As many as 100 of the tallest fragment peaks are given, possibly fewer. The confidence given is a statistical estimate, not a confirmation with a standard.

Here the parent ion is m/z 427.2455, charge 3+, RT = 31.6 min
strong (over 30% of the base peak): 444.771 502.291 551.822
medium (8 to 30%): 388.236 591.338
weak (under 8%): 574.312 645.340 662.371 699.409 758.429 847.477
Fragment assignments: y7++ (388.236); y8++ +L (444.771); y9++ +D (502.291); y7-NH3 (758.429)
Candidate: LYDLKGSTRAR
P(correct): 0.90
Not ruled out: nothing close
Modifications: none; Chemical formula: C55H94N18O17; Mass error: +8.0 ppm; Explained intensity: 65%; Bond coverage: 3 of 10; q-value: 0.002; Measured neutral mass: 1278.715 Da

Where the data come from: Sample: Arabidopsis thaliana. Sample conditions: strain: Col-0; time: 2.5 weeks growth; medium: soil, 16 hour photoperiod. Proteins were subjected to digestion with trypsin. Acquisition was done on Q Exactive.